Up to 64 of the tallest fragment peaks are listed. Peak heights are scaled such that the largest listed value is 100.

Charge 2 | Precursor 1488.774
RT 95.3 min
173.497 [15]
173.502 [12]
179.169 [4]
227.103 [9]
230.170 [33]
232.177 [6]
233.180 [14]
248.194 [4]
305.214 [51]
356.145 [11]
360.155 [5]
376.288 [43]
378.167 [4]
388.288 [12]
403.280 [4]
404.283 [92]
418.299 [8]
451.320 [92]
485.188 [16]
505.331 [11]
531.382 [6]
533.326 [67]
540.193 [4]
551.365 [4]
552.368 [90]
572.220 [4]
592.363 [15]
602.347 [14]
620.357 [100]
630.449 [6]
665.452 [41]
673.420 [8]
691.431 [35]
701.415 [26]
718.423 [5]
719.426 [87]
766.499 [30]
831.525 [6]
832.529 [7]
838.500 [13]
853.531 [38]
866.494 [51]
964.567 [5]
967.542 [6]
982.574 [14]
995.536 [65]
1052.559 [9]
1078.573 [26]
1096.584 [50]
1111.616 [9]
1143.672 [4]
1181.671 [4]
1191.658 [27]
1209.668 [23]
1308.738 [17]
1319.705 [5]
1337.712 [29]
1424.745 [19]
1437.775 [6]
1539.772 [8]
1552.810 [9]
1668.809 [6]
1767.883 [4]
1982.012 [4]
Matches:
1. (tmtpro)-VESVFETLVEDSPEEESTLTK(tmtpro) 99%
Modifications: a TMTpro tag on the N-terminus and a TMTpro tag on K21 | Theoretical neutral mass: 2975.5360 Da | Cleavages seen: 19 of 20 | Residues the ladder does not order: P13-E14
Annotation: 227.10 [int. PE], 305.21 [tag ion], 356.15 [int. PEE], 360.16 [int. FET-H2O], 376.29 [a1], 378.17 [int. FET], 404.28 [b1], 451.32 [y1], 485.19 [int. PEEE], 505.33 [a2], 533.33 [b2], 552.37 [y2], 572.22 [int. PEEES], 592.36 [a3], 602.35 [b3-H2O], 620.36 [b3], 665.45 [y3], 691.43 [a4], 701.42 [b4-H2O], 719.43 [b4], 766.50 [y4], 838.50 [a5], 853.53 [y5], 866.49 [b5], 964.57 [y6-H2O], 967.54 [a6], 982.57 [y6], 995.54 [b6], 1078.57 [b7-H2O], 1096.58 [b7], 1111.62 [y7], 1181.67 [a8], 1191.66 [b8-H2O], 1209.67 [b8], 1308.74 [b9], 1319.71 [y9-H2O], 1337.71 [y9], 1424.75 [y10], 1437.78 [b10], 1539.77 [y11], 1552.81 [b11], 1668.81 [y12], 1767.88 [y13], 1982.01 [y15]

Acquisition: The sample under study is from Rattus norvegicus. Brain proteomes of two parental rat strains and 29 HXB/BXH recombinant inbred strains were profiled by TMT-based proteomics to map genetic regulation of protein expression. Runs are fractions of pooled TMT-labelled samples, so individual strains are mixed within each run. The sample: material: whole brain. Peptides were produced with trypsin as the protease. The measurements used Orbitrap Fusion as the mass spectrometer and HCD for fragmentation.